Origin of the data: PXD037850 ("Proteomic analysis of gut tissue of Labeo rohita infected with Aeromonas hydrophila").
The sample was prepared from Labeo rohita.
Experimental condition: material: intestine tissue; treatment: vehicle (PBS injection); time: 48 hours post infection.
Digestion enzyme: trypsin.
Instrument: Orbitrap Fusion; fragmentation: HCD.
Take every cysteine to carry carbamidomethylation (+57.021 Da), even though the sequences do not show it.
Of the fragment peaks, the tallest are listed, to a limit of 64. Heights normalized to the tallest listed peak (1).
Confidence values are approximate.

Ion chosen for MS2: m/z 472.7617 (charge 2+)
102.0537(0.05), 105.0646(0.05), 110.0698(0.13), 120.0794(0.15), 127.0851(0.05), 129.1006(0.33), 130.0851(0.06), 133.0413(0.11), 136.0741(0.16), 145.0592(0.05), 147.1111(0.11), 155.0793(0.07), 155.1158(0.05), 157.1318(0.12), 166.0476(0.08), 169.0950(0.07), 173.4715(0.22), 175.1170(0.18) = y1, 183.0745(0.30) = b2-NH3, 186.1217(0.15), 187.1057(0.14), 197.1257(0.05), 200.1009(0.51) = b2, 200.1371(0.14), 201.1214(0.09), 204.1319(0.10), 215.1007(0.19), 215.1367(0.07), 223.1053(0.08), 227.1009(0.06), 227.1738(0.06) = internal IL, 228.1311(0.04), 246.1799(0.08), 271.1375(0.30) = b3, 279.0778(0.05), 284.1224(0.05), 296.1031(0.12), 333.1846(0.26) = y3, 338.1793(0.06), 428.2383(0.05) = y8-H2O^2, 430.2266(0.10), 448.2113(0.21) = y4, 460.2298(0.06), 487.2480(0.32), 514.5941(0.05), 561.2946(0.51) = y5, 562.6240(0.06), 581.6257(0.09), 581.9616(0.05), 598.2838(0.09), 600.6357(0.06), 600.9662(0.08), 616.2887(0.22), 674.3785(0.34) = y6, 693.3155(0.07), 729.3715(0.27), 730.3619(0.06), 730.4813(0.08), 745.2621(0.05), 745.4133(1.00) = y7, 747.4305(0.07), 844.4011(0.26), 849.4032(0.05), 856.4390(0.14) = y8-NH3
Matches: {"AQAILDASR": 0.99}
Calculated mass: 943.5087 Da
Error: +0.2 ppm
Intensity explained: 42%
Bonds covered: 6 of 8
Observed mass: 943.509 Da